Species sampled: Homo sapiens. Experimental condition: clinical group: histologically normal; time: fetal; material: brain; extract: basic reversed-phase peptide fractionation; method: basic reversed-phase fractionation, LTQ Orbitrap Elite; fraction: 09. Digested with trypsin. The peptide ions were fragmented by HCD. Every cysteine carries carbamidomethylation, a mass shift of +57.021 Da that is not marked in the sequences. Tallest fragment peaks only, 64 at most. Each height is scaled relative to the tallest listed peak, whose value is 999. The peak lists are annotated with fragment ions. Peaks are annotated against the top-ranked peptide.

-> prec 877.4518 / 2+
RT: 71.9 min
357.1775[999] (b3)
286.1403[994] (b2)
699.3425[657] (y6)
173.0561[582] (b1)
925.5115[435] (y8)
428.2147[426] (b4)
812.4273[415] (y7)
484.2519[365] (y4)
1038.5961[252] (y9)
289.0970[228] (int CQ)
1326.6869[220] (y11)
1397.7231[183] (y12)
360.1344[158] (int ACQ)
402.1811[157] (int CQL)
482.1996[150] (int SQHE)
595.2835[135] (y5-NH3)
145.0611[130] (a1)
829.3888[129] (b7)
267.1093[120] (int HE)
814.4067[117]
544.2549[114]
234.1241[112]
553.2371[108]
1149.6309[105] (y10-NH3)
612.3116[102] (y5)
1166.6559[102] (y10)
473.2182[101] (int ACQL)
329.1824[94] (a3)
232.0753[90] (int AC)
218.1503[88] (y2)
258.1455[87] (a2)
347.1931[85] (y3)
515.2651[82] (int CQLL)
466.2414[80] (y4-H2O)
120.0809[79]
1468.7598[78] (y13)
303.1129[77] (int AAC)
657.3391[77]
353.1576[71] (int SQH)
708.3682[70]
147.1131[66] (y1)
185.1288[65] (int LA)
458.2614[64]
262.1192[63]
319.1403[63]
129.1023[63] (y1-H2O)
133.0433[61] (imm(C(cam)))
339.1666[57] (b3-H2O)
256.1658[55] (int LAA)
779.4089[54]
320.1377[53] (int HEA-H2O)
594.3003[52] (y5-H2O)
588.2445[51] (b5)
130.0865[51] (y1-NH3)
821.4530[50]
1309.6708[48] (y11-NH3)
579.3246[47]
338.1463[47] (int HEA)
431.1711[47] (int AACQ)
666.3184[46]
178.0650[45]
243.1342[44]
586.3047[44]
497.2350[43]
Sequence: [Carbamyl]-ELAACQLLISQHEAK - secure
Source protein: Kinesin heavy chain isoform 5C (KIF5C, O60282)
Species: Homo sapiens
Observed mass: 1752.889 Da
Residues the ladder does not order: none